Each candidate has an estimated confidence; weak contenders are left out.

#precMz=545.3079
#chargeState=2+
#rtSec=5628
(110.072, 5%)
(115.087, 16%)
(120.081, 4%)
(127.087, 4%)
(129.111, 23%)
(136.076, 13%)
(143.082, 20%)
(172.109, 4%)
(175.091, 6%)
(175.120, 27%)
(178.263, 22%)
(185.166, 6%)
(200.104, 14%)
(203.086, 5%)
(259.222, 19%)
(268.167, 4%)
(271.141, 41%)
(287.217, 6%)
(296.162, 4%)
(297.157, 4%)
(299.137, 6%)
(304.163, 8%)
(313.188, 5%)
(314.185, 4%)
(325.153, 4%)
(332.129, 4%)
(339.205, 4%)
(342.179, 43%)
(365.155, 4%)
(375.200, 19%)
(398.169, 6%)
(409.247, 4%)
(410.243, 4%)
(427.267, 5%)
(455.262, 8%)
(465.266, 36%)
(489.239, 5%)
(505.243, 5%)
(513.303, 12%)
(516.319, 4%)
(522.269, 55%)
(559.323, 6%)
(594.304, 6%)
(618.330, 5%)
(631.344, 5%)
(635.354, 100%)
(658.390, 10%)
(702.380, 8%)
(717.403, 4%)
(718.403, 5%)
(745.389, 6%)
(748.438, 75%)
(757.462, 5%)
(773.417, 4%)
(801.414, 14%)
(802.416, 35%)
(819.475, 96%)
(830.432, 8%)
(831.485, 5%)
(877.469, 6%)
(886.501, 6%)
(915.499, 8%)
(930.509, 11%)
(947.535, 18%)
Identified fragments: y1 (175.120), y2 (304.163), y3 (375.200), y4 (522.269), y5 (635.354), y6 (748.438), y7 (819.475), y7(2+) (410.243), y8 (947.535), b2 (143.082), b3 (271.141), b4 (342.179), b5 (455.262), b9 (915.499), y4-NH3 (505.243), y5-NH3 (618.330), y8-NH3 (930.509), y8-H2O(2+) (465.266), b4-NH3 (325.153), a2 (115.087), a4 (314.185), a5 (427.267), int. AQ-CO (172.109), int. AQ (200.104), int. QAI (313.188), immonium F (120.081)
Candidate: AAQAILFAER, probability 99%
Modified residues: none
Theoretical neutral mass: 1088.5978 Da
Precursor mass error: +3.1 ppm
Matched intensity: 68%
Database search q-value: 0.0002
Taxon: Rhizobium etli
Precursor neutral mass: 1088.601 Da
Order not shown by the fragments: none

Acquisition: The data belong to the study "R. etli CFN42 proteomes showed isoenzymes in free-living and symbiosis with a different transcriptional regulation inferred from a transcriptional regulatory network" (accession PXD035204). The sample analysed here came from Rhizobium etli CFN 42. Digested with trypsin. Data were collected with HCD fragmentation on LTQ.